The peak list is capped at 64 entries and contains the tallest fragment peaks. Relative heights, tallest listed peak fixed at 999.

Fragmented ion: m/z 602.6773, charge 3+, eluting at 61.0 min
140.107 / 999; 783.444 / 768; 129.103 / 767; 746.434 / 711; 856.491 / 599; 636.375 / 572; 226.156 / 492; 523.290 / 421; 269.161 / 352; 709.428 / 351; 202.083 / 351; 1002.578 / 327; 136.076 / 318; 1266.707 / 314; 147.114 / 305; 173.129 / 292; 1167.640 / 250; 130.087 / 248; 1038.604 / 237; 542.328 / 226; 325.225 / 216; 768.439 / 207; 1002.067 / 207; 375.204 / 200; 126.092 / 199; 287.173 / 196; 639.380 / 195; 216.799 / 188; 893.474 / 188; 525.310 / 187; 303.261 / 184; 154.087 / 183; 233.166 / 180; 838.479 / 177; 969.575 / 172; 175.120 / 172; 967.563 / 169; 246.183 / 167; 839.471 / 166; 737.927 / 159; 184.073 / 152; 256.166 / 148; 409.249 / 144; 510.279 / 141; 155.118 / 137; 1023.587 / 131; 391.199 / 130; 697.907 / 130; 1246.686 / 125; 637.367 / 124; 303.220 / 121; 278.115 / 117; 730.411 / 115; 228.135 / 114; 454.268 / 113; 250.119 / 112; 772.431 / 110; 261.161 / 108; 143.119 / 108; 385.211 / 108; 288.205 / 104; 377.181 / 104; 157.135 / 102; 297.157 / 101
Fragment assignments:
m/z 147.114: y1 +K
m/z 246.183: y2 +V
m/z 409.249: y3 +Y
m/z 523.290: y4 +N
m/z 636.375: y5 +I
m/z 783.444: y6 +F
m/z 967.563: y7 +K(prop)
m/z 1038.604: y8 +A
m/z 1167.640: y9 +E
m/z 1266.707: y10 +V
m/z 697.907: y11^2 +K
m/z 746.434: y12^2 +P
m/z 202.083: b3 +GGS
m/z 639.380: b7
m/z 768.439: b8 +E
m/z 839.471: b9 +A
m/z 1023.587: b10 +K(prop)
m/z 129.103: y1-18
m/z 130.087: y1-17
m/z 737.927: y12-17^2
m/z 184.073: b3-18
m/z 297.157: b4-18
m/z 226.156: int PK
m/z 228.135: int IN
m/z 233.166: int FI-28
m/z 250.119: int NY-28
m/z 256.166: int AK(prop)
m/z 261.161: int FI
m/z 278.115: int NY
m/z 325.225: int PKV
m/z 375.204: int FIN
m/z 377.181: int NYV
m/z 385.211: int EAK(prop)
m/z 391.199: int INY
m/z 454.268: int PKVE
m/z 709.428: int PKVEAK(prop)
m/z 136.076: imm. Y
Putative peptide: GGSLPKVEAK(prop)FINYVK [0.90]
PTMs: propionylation on K10
Error: +0.7 ppm
Bond coverage: 13 of 15
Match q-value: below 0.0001
Protein match: Nucleophosmin (NPM1, P06748)
Position in protein: 258-273

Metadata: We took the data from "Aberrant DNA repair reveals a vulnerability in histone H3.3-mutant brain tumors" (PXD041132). Organism(s): Homo sapiens. Sample conditions: strain: U2OS; material: cells (histone gel bands from total extract). enzyme=trypsin. Acquisition details: instrument Q Exactive HF, fragmentation HCD.